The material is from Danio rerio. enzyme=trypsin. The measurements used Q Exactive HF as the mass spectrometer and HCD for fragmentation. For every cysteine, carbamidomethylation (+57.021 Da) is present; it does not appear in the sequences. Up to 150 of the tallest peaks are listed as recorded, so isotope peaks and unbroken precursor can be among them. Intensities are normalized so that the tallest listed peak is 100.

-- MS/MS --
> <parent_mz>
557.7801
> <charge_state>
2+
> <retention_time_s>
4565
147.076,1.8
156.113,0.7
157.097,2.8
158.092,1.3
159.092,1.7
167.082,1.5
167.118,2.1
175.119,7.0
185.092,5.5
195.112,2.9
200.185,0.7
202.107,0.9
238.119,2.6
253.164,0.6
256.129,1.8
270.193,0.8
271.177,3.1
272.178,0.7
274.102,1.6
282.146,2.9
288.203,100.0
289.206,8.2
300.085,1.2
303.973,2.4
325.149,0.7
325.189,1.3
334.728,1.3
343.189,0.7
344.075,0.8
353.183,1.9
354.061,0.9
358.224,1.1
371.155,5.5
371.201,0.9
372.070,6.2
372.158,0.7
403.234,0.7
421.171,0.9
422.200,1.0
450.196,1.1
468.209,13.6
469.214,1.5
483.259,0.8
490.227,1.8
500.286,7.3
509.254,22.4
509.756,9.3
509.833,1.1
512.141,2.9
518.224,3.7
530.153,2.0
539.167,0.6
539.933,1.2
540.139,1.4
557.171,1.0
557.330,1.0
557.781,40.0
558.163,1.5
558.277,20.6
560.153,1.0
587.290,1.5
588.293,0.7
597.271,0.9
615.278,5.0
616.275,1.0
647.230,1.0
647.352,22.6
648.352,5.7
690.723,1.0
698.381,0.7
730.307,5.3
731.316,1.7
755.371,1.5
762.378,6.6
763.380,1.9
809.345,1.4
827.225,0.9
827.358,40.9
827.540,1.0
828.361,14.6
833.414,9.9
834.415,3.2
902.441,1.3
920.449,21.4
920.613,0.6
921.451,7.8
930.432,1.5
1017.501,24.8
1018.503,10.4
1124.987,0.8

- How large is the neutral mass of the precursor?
  From (m/z − 1.00728) × 2 we get 1113.546 Da.

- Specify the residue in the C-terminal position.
  Residue: arginine (R).

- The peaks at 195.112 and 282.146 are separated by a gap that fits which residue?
  The gap comes to 87.034. The residue that fits is serine (S), residue mass 87.032.

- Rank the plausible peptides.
  PPSADFPDLR (confidence 99%)

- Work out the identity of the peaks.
  int(PS-CO) at 157.10 | y1-NH3+ at 158.09 | int(PS-H2O) at 167.08 | a2+ at 167.12 | y1+ at 175.12 | int(PS) at 185.09 | b2+ at 195.11 | int(PSA-H2O) at 238.12 | int(PSA) at 256.13 | y2-H2O+ at 270.19 | y2-NH3+ at 271.18 | y2-NH3+ isotope at 272.18 | int(SAD) at 274.10 | b3+ at 282.15 | y2+ at 288.20 | y2+ isotope at 289.21 | a4+ at 325.19 | b4+ at 353.18 | int(PSAD) at 371.16 | int(PSAD) isotope at 372.16 | y3+ at 403.23 | int(SADF) at 421.17 | b5-H2O+ at 450.20 | b5+ at 468.21 | b5+ isotope at 469.21 | y4-NH3+ at 483.26 | y4+ at 500.29 | y9++ at 509.25 | y9++ isotope at 509.76 | int(PSADF) at 518.22 | prec++ at 557.78 | prec++ isotope at 558.28 | b6-H2O+ at 597.27 | b6+ at 615.28 | y5+ at 647.35 | y5+ isotope at 648.35 | y6+ at 762.38 | y6+ isotope at 763.38 | b8-H2O+ at 809.35 | b8+ at 827.36 | b8+ isotope at 828.36 | y7+ at 833.41 | y7+ isotope at 834.42 | y8-H2O+ at 902.44 | y8+ at 920.45 | y8+ isotope at 921.45 | y9+ at 1017.50 | y9+ isotope at 1018.50

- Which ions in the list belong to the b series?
  b2, b3, b4, b5, b6 and b8.

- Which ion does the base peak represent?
  m/z 288.203 is assigned as y2+, that is, the last 2 residues (LR), charge 1+.

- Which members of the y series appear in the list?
  y1, y2, y3, y4, y5, y6, y7, y8 and y9.

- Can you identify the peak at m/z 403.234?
  m/z 403.234 is labelled y3+, which refers to the last 3 residues (DLR), charge 1+.